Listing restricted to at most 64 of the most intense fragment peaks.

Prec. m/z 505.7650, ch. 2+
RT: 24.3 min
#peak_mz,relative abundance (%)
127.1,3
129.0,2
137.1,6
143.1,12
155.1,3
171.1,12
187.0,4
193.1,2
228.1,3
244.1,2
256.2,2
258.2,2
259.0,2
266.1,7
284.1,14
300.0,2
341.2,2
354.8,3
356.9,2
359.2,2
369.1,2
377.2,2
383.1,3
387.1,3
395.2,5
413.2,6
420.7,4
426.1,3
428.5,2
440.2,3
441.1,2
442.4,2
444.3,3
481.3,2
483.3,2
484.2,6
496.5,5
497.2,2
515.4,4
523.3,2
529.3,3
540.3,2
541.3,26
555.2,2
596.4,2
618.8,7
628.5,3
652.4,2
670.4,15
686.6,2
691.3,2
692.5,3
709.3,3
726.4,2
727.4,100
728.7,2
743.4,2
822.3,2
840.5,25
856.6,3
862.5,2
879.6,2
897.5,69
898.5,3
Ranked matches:
1. LGLGEGAEEK(+8) - very high, 99%
Chemical formula: C36[13C]6H71N9[15N]2O17
Monoisotopic mass: 1009.5171 Da
Share of listed intensity explained: 71%
Source protein: Regulator of chromosome condensation (RCC1, P18754)
Location: 326-335
Protein's organism: Homo sapiens
Order taken from the database: none
Peak identities:
155.1  y1
413.2  y3
484.2  y4
541.3  y5
670.4  y6
727.4  y7
840.5  y8
897.5  y9
171.1  b2
856.6  b9
137.1  y1-18
395.2  y3-18
652.4  y6-18
143.1  a2
256.2  a3
284.1  y2 or b3
898.5  y9 13C

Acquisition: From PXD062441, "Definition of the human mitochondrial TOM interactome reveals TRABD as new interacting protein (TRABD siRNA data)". Organism of origin: Homo sapiens. Protein cleavage by trypsin. Mass spectrometer: Orbitrap Ascend. Fragmentation method: HCD. Low-resolution MS/MS; allow 0.5 m/z on fragment masses.